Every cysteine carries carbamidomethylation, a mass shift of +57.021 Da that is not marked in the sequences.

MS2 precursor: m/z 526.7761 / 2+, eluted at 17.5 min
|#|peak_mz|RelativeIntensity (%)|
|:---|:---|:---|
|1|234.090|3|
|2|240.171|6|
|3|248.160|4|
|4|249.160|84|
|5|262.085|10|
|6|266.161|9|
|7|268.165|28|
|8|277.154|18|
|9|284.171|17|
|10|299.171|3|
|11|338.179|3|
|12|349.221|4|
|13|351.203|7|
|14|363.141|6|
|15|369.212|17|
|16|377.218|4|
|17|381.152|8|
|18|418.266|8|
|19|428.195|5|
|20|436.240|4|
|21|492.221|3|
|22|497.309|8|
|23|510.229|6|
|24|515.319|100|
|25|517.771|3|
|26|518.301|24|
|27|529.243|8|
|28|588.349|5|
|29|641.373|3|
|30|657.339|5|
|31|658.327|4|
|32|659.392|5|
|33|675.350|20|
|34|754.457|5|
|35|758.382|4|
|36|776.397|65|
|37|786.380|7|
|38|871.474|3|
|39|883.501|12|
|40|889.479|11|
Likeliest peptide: YLTCPK(ac)TK
Estimated confidence: high
Mods: acetylation on K6; Theoretical neutral mass: 1051.5372 Da; Error: +0.4 ppm; Bond coverage: 6 of 7; Taxon: Homo sapiens; Measured neutral mass: 1051.538 Da; Residues whose order the peaks leave open: T7-K8
What each peak is: 248.160 = y2, 418.266 = y3, 515.319 = y4, 675.350 = y5, 338.179 = y5(2+), 776.397 = y6, 889.479 = y7, 277.154 = b2, 497.309 = y4-H2O, 657.339 = y5-H2O, 658.327 = y5-NH3, 758.382 = y6-H2O, 871.474 = y7-H2O, 436.240 = y7-H2O(2+), 249.160 = a2, 517.771 = parent-H2O(2+), 234.090 = int. TC-CO, 240.171 = int. PK(ac)-CO, 262.085 = int. TC, 268.165 = int. PK(ac), 351.203 = int. PK(ac)T-H2O, 369.212 = int. PK(ac)T, 428.195 = int. CPK(ac), 529.243 = int. TCPK(ac)

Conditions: Source organism: Homo sapiens. Sample details: strain: HepG2; material: cells; health: hepatoblastoma; genotype: wild type; extract: lysine acetylation peptide enrichment (pan anti-Kac). Protease used: trypsin. Spectra were acquired by HCD fragmentation; the instrument was Q Exactive HF.